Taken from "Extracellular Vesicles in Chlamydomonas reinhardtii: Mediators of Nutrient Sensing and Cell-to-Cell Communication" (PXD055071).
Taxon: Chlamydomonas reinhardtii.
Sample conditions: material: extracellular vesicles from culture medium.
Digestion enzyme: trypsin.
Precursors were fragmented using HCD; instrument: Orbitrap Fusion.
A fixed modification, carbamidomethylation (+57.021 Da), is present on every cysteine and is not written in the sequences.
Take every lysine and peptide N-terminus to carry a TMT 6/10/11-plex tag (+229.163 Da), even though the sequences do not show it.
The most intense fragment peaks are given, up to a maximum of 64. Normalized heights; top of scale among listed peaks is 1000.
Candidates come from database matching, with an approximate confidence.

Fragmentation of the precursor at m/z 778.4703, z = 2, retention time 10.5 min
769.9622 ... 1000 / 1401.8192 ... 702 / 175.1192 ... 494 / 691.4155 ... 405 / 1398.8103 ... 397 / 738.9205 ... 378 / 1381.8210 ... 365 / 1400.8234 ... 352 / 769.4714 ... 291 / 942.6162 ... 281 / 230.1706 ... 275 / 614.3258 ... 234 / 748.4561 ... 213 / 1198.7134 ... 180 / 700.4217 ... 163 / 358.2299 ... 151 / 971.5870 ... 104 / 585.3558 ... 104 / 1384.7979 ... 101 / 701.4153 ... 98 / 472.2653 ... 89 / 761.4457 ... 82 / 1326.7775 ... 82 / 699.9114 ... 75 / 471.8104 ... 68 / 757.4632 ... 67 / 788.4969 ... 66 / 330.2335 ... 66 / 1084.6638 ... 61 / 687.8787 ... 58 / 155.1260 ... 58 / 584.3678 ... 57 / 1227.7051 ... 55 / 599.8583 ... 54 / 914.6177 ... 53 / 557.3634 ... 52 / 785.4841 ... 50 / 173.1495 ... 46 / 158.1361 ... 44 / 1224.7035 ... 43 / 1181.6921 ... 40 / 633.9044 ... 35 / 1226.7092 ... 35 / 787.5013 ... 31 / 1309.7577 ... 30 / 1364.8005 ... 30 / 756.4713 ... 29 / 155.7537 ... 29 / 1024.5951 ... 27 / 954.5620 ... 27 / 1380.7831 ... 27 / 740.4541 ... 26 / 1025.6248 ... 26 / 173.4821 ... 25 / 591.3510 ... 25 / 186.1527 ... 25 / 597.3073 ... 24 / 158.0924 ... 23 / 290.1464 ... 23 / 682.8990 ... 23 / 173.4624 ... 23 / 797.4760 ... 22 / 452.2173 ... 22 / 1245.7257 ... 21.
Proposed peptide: QNIKPQVDR
Est. probability: 99%
Mods: only the fixed ones; Formula: C62[13C]8H120N18[15N]2O19; Bond coverage: 7 of 8; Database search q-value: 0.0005; From protein: Adenosylhomocysteinase (CHLRE_03g204250v5, A8IXE0)
Peak identities: 158.0924 [y1-17] | 175.1192 [y1] | 230.1706 [intact tag] | 290.1464 [y2] | 330.2335 [a1] | 358.2299 [b1] | 471.8104 [b4^2] | 557.3634 [a3] | 584.3678 [b6^2] | 585.3558 [b3] | 591.3510 [y8-17^2] | 599.8583 [y8^2] | 614.3258 [y5] | 633.9044 [b7^2] | 682.8990 [b8-17^2] | 691.4155 [b8^2] | 769.4714 [p-18^2] | 769.9622 [p-17^2] | 914.6177 [a4] | 942.6162 [b4] | 954.5620 [y6-17] | 971.5870 [y6] | 1084.6638 [y7] | 1181.6921 [y8-17] | 1198.7134 [y8] | 1364.8005 [b8-17] | 1381.8210 [b8]